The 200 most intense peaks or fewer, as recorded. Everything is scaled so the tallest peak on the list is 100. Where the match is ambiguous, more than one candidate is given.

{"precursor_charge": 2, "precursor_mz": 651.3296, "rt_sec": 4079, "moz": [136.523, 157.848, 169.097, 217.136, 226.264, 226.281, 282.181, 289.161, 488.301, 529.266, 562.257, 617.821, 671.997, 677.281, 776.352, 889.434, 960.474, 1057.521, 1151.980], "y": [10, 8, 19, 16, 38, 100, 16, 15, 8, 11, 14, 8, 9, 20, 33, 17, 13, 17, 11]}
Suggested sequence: MLPAIVDASDNR [99%]
Mods: none
Formula: C54H92N16O19S
Calculated mass: 1300.6445 Da
Error: +0.1 ppm
Backbone bonds with an ion: 7 of 11
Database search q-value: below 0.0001
Protein: F-ATPase protein 6 (ATP6, Q8H2C1)
Residues: 147-158
Species: Chlamydomonas reinhardtii
Neutral mass: 1300.645 Da
Order not shown by the fragments: M1-L2, A8-D10, N11-R12
Annotation: 169.097: internal PA, 217.136: a2, 282.181: internal LPA, 289.161: y2, 529.266: y10++, 562.257: y5, 677.281: y6, 776.352: y7, 889.434: y8, 960.474: y9, 1057.521: y10

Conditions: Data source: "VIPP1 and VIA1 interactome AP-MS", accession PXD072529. Species in the dataset: Synechocystis sp. PCC 6803 and Chlamydomonas reinhardtii. The study identifies interaction partners of the chloroplast protein VIA1 and the thylakoid remodelling factor VIPP1, using FLAG and anti-VIPP1 co-immunoprecipitation with mass spectrometry in Chlamydomonas reinhardtii under standard and high light, in wild type and via1 backgrounds, with bead-only or untagged controls. A FLAG IP of a tagged VIA1 ortholog in Synechocystis sp. PCC 6803 tests conservation. Digitonin lysis, anti-VIPP1 (Protein A Dynabeads) or anti-FLAG M2 immunoprecipitation, SDS-PAGE, in-gel reduction, alkylation and trypsin digestion; nano-LC C18 with Orbitrap Exploris 480 FAIMS DDA or Orbitrap Astral DIA. Enzyme: trypsin. Fragmentation technique: HCD.